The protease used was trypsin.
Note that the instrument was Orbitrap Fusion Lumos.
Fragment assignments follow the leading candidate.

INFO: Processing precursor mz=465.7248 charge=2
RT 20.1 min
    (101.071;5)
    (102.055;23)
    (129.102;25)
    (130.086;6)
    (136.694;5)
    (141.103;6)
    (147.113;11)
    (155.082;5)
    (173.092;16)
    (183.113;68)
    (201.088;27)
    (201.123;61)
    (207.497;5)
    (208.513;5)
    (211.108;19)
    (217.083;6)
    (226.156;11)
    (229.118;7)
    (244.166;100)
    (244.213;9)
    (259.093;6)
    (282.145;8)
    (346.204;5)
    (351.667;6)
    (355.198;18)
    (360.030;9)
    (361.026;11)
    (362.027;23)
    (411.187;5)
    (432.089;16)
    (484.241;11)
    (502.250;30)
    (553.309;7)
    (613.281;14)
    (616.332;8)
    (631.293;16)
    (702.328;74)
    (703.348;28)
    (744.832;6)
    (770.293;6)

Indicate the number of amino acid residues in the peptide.
Residue count: 8.

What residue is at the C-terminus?
Lysine (K)

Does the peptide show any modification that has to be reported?
None to report.

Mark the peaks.
147.113 [y1], 244.166 [y2], 502.250 [y4], 631.293 [y5], 702.328 [y6], 351.667 [y6++], 229.118 [b2], 129.102 [y1-H2O], 130.086 [y1-NH3], 226.156 [y2-H2O], 355.198 [y3-H2O], 484.241 [y4-H2O], 613.281 [y5-H2O], 211.108 [b2-H2O], 282.145 [b3-H2O], 411.187 [b4-H2O], 102.055 [a1], 201.123 [a2], 173.092 [int. AE-CO], 201.088 [int. AE], 259.093 [int. EE]

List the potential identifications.
1. EVAEEEPK 99%